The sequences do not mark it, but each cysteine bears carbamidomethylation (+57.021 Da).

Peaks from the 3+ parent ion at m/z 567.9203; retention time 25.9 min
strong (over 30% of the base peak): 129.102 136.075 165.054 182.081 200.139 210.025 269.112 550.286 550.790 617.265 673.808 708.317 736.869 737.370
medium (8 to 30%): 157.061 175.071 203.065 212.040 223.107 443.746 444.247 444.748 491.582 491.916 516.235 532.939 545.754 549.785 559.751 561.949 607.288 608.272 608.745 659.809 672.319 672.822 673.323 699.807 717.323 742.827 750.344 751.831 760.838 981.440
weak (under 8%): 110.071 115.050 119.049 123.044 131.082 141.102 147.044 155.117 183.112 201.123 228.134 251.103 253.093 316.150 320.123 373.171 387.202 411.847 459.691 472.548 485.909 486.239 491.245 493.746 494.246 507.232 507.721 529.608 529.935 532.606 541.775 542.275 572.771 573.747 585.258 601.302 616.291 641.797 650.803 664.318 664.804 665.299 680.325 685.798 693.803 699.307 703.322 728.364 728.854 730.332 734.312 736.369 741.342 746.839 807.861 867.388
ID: SDIEERHNHDLSSY
Reliability: near certain, 99%
Molecular formula: C70H104N22O28
Calculated monoisotopic mass: 1700.7390 Da
Precursor mass error: +0.0 ppm
Matched intensity: 39%
Protein: Neurofilament medium polypeptide (NEFM, P07197)
Location: 346-359
Identified fragments:
110.07 imm H
136.08 imm Y
175.07 a(2)
182.08 y(1)
203.07 b(2)
251.10 y(2)-H2O
269.11 y(2)
316.15 b(3)
559.75 b(9)²⁺
608.75 b(10)-NH3²⁺
617.27 b(10)²⁺
664.80 b(11)-H2O²⁺
665.30 b(11)-NH3²⁺
673.81 b(11)²⁺
693.80 y(11)²⁺
708.32 b(12)-H2O²⁺
717.32 b(12)²⁺
730.33 b(6)
741.34 y(12)-H2O²⁺
750.34 y(12)²⁺
751.83 b(13)-H2O²⁺
760.84 b(13)²⁺
807.86 y(13)²⁺
867.39 b(7)
981.44 b(8)

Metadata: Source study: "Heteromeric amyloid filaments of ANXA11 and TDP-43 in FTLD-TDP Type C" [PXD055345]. Source organism: Homo sapiens. Sample details: material: prefrontal cortex, sarkosyl-insoluble filament extract; clinical group: FTLD-TDP type C; extract: sarkosyl-insoluble, chymotrypsin digest; fraction: 1. Peptides were produced with chymotrypsin as the protease. Tandem mass spectra were obtained on Q Exactive Plus by means of HCD fragmentation.